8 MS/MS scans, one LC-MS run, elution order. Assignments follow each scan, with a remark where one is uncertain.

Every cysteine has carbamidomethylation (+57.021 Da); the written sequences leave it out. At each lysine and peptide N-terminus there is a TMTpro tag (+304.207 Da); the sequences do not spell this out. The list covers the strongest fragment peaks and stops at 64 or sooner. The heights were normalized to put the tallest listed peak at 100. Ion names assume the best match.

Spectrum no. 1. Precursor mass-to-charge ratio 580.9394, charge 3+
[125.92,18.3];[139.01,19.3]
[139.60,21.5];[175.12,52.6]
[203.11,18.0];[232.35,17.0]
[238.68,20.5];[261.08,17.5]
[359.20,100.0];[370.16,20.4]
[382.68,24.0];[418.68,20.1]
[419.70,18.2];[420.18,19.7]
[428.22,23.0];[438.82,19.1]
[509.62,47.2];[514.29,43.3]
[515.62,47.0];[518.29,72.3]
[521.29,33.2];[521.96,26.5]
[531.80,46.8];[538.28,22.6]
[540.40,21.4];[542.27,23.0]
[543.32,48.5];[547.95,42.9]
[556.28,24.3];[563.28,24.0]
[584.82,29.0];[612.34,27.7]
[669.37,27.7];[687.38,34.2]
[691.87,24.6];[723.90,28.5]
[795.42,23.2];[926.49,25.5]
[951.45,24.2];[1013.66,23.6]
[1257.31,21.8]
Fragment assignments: no assignments
Best match: none found

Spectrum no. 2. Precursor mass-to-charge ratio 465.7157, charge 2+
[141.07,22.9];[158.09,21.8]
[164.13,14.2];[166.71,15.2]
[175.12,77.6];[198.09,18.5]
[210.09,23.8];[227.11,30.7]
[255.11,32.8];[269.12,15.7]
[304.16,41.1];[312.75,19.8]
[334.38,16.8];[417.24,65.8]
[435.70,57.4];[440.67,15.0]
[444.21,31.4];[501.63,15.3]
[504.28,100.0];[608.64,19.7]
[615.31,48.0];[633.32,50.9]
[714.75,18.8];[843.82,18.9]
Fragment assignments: no assignments
Best match: unassigned

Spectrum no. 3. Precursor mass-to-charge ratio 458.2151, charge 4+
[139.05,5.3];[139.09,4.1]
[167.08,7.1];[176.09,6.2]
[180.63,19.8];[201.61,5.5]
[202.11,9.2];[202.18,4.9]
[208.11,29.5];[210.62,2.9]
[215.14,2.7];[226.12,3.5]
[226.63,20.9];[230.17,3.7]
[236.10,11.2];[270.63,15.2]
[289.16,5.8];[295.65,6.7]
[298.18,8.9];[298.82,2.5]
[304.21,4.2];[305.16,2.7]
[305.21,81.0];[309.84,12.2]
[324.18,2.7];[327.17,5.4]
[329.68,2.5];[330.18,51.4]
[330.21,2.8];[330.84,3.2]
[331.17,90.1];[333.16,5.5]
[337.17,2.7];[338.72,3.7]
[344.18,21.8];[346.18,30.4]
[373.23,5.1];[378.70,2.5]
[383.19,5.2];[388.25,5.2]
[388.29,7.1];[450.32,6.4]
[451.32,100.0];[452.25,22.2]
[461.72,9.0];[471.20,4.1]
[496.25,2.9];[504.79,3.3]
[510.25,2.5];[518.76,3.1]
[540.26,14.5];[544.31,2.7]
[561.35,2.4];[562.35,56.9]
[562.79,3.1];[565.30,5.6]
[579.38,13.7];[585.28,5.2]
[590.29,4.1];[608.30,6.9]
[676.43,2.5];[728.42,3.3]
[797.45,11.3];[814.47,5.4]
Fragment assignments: 451.32 y1, 579.38 y2, 676.43 y3, 338.72 y3²⁺, 562.79 y7²⁺, 452.25 b1, 562.35 y2-NH3, 330.21 y3-NH3²⁺, 373.23 y4-H3PO4²⁺, 608.30 b3-H3PO4, 305.21 intact tag
Best match: M[Oxidation]SS[Phospho]PPSS[Phospho]PQK (moderate, 80%); M[Oxidation]S[Phospho]SPPSS[Phospho]PQK (very low, 10%); M[Oxidation]SS[Phospho]PPS[Phospho]SPQK (very low, 5%)

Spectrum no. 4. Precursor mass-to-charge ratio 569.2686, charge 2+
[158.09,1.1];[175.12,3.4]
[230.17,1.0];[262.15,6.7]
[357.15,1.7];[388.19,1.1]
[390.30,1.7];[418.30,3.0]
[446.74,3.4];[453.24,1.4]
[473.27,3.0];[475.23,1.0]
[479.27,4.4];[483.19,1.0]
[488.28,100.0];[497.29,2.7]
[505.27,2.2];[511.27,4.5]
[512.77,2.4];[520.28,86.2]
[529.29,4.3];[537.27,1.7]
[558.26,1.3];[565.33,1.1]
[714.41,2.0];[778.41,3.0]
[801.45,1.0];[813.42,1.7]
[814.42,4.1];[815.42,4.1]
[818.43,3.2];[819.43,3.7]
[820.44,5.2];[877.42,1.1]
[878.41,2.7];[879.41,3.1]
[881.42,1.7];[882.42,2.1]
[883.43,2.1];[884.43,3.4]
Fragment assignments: 175.12 y1, 262.15 y2, 418.30 b1, 565.33 b2, 158.09 y1-NH3, 388.19 y4-H3PO4, 475.23 y5-H3PO4, 778.41 b5-H3PO4, 390.30 a1, 520.28 precursor-H3PO4²⁺, 537.27 precursor-CH4SO²⁺
Best match: LM[Oxidation]SGS[Phospho]SR (moderate, 75%); LM[Oxidation]S[Phospho]GSSR (very low, 20%)

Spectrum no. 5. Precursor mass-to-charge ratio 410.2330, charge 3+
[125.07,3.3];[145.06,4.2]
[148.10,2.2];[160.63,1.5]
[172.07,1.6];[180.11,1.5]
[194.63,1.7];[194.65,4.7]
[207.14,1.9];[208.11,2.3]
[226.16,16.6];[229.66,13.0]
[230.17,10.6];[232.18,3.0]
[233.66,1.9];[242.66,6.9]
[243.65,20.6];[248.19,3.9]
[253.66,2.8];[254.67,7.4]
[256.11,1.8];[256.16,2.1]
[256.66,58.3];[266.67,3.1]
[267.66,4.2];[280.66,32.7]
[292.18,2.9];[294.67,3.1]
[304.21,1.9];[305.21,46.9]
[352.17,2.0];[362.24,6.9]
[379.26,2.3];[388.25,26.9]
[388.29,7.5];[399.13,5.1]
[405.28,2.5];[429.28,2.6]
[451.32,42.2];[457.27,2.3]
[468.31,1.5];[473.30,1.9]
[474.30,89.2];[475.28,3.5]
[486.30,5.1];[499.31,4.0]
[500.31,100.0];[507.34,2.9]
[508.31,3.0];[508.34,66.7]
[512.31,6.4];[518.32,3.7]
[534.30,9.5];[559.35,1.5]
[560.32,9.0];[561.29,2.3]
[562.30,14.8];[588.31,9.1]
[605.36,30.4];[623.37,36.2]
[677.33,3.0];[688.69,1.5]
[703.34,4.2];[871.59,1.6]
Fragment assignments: no assignments
Best match: unknown

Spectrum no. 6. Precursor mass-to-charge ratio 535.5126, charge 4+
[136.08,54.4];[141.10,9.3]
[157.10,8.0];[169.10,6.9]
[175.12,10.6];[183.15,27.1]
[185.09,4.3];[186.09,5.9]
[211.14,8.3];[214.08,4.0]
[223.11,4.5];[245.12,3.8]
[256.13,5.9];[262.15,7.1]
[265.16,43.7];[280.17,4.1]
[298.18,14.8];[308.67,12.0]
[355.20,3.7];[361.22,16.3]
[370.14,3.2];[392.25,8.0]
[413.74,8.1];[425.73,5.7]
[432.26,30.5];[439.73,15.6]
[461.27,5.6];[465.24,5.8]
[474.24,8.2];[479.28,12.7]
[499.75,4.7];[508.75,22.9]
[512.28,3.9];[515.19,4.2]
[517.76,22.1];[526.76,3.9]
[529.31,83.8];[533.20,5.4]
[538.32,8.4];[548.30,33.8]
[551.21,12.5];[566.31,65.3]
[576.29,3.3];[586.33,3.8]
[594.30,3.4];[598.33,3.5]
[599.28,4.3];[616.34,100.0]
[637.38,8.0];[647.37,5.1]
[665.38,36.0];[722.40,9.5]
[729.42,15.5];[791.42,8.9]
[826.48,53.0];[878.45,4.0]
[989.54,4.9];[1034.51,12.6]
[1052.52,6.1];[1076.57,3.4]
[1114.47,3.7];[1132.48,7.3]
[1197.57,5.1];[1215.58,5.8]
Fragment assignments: 175.12 y1, 262.15 y2, 361.22 y3, 432.26 y4, 529.31 y5, 265.16 y5²⁺, 616.34 y6, 308.67 y6²⁺, 729.42 y7, 826.48 y8, 413.74 y8²⁺, 989.54 y9, 1076.57 y10, 392.25 b1, 479.28 b2, 566.31 b3, 665.38 b4, 722.40 b5, 245.12 y2-NH3, 512.28 y5-NH3, 598.33 y6-H2O, 461.27 b2-H2O, 548.30 b3-H2O, 647.37 b4-H2O, 791.42 b6-H3PO4, 878.45 b7-H3PO4, 1052.52 b9-H3PO4, 1132.48 b9-H2O, 1215.58 b10-H3PO4, 538.32 a3, 637.38 a4, 141.10 internal PA-CO, 157.10 internal VG, 169.10 internal PA, 183.15 internal PI-CO, 185.09 internal SP, 211.14 internal PI, 256.13 internal SPA, 280.17 internal PIS-H2O, 298.18 internal PIS, 355.20 internal SPAV, 136.08 Y immonium
Best match: SSSVGS[Phospho]SSSYPISPAVSR (moderate, 70%); SSSVGSS[Phospho]SSYPISPAVSR (very low, 20%)

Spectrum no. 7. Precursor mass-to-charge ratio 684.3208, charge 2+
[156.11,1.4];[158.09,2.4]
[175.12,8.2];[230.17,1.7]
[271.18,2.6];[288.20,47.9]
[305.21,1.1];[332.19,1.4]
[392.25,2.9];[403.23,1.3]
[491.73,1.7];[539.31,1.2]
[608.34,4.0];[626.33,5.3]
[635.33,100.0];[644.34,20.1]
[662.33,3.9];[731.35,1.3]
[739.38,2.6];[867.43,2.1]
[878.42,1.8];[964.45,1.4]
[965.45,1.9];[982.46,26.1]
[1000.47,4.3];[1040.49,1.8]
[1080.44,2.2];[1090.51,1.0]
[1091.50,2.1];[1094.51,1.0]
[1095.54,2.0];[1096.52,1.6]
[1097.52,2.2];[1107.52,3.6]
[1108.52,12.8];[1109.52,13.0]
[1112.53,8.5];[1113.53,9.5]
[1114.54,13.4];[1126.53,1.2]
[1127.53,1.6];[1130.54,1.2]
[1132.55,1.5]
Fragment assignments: 175.12 y1, 288.20 y2, 403.23 y3, 662.33 y5, 392.25 b1, 539.31 b2, 1080.44 b6, 158.09 y1-NH3, 271.18 y2-NH3, 731.35 y6-H3PO4, 878.42 y7-H3PO4, 608.34 b3-H3PO4, 739.38 b4-H3PO4, 867.43 b5-H3PO4, 982.46 b6-H3PO4, 1095.54 b7-H3PO4, 635.33 precursor-H3PO4²⁺, 305.21 intact tag
Best match: SFS[Phospho]MQDLR (very high, 99%)
Calculated monoisotopic mass: 1366.6277 Da
Share of listed intensity explained: 65%
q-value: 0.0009

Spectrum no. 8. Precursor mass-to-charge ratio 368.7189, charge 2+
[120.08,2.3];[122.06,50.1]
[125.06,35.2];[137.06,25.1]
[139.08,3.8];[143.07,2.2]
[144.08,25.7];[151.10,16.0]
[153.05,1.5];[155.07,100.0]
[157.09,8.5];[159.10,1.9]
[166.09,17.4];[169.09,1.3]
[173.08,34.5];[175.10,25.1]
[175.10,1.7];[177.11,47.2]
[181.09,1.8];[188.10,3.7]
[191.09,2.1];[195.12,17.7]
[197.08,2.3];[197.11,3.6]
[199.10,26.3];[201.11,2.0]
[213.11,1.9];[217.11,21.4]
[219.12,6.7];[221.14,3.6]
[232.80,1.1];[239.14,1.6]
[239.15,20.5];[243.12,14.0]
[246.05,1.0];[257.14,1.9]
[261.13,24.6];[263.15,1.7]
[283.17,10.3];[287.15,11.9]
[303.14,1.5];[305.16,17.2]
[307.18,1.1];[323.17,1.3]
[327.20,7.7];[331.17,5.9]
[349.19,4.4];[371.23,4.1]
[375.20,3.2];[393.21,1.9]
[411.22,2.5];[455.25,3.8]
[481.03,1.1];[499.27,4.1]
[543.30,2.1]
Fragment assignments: no assignments
Best match: no reliable match

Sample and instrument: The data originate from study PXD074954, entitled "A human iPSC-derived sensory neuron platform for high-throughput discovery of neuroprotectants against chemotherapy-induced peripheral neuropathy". Source organism: Homo sapiens. Experimental condition: run type: fraction series; extract: Fe-NTA phosphopeptide enrichment; fraction: 16. Proteolysis: trypsin. Spectra were acquired by HCD fragmentation; the instrument was Orbitrap Ascend.